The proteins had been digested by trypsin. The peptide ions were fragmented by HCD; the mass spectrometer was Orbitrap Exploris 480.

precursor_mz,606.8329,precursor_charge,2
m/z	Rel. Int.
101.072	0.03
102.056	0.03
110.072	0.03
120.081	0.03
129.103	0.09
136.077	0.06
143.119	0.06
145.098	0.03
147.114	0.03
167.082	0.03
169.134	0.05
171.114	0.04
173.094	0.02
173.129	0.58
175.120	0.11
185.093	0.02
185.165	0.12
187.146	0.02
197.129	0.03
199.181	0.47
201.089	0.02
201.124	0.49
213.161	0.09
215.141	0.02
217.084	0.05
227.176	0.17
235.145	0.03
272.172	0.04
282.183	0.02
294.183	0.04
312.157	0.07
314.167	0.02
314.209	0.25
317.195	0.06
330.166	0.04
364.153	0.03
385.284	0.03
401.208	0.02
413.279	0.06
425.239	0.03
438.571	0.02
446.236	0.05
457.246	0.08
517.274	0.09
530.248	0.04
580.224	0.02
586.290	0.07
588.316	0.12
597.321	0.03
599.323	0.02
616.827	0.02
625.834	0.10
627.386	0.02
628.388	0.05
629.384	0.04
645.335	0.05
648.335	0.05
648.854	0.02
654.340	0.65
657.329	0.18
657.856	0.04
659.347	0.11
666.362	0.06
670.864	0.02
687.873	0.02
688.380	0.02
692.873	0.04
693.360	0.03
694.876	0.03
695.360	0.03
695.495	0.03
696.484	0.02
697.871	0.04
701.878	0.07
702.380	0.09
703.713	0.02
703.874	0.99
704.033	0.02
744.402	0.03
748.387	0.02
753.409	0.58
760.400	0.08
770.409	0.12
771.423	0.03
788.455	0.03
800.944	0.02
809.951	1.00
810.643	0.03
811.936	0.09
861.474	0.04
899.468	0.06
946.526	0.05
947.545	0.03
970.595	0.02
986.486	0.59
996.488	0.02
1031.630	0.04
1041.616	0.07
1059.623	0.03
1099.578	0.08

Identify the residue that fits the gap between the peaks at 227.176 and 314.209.
Taking the difference yields 87.033, in agreement with serine (S), residue mass 87.032.

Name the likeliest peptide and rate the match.
LLSEIAEYFK
Probability correct: 0.99

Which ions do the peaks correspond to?
102.056 = imm(E), 120.081 = imm(F), 129.103 = y1-18, 136.077 = imm(Y), 147.114 = y1, 199.181 = a2, 227.176 = b2, 294.183 = y2, 312.157 = LSE-18 internal, 314.209 = b3, 330.166 = LSE internal, 364.153 = AEY internal, 401.208 = SEIA internal, 425.239 = b4-18, 457.246 = y3, 586.290 = y4, 657.329 = y5, 770.409 = y6, 899.468 = y7, 986.486 = y8, 1099.578 = y9